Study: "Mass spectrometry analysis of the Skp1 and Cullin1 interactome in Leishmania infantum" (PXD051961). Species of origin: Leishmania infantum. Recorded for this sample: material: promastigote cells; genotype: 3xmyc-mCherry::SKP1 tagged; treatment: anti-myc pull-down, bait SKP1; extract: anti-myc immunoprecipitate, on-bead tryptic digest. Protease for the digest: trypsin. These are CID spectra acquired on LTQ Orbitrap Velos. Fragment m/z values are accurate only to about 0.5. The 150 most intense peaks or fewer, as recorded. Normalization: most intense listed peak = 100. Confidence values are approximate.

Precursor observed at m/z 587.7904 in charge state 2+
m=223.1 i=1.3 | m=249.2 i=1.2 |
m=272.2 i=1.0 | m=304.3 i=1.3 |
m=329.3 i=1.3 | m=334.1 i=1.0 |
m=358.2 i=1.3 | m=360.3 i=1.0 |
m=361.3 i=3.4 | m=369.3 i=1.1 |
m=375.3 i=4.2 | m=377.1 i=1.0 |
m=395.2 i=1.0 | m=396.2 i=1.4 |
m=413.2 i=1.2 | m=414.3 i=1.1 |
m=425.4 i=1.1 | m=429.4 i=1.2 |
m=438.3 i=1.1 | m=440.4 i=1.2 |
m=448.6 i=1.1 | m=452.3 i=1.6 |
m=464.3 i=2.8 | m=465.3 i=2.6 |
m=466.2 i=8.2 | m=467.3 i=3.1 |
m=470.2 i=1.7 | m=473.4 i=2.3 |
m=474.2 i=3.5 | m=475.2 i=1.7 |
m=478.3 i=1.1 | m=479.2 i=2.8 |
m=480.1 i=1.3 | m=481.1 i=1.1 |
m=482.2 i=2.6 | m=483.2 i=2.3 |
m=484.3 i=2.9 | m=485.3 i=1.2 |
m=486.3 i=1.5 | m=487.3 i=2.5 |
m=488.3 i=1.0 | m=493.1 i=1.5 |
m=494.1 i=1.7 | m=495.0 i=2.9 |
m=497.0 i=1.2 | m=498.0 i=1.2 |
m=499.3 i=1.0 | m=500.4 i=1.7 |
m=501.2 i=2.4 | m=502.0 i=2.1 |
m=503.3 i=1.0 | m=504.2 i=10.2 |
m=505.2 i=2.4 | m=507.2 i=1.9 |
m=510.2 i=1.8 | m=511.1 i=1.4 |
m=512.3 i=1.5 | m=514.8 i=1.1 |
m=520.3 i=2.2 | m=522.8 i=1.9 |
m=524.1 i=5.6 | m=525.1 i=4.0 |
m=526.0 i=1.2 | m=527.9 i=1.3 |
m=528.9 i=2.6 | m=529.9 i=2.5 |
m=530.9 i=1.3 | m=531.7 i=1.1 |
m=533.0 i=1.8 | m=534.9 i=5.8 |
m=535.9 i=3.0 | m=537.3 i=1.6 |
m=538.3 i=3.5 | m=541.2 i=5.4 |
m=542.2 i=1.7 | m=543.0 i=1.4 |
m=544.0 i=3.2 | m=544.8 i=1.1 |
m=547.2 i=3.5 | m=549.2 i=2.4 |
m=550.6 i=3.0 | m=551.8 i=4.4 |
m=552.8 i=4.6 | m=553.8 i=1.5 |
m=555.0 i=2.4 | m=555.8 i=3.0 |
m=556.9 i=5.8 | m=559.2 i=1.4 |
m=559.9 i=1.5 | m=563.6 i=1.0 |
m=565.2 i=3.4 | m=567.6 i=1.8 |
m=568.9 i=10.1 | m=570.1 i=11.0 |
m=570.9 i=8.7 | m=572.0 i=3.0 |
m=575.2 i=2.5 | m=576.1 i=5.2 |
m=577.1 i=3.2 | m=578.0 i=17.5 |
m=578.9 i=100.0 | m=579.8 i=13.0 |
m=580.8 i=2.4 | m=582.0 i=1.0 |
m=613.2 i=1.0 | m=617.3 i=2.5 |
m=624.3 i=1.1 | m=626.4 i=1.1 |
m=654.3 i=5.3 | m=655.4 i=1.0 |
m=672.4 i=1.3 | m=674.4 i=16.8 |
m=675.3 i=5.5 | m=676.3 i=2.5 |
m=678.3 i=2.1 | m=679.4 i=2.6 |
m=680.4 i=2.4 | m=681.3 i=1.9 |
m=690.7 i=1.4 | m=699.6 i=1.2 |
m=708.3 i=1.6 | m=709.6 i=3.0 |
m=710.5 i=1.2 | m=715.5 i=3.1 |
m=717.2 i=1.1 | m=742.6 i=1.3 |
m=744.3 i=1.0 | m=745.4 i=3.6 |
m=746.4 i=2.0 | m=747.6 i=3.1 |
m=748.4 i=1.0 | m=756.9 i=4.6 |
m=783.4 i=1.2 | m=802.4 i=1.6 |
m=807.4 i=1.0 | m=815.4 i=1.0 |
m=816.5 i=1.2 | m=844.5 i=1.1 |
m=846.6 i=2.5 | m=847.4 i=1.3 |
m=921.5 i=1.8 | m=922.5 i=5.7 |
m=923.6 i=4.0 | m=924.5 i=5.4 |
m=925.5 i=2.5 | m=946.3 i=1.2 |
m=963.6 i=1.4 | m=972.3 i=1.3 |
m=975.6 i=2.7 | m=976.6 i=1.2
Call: QAETAGIEAER (secure, 99%)
Molecular formula: C47H79N15O20; Precursor error: +3.1 ppm; Measured neutral mass: 1173.566 Da; Residues the ladder does not order: Q1-A2, E3-T4, A9-R11
Matched peaks:
ion	m/z
y3	375.3
b5-NH3	484.3
b5-NH3 13C	485.3
b5	501.2
y4	504.2
y4 13C	505.2
b6-NH3	541.2
b6-NH3 13C	542.2
parent-H2O^2	578.9
y5	617.3
b7-NH3	654.3
b7-NH3 13C	655.4
y6	674.4
y6 13C	675.3
y7	745.4
y7 13C	746.4
y9	975.6
y9 13C	976.6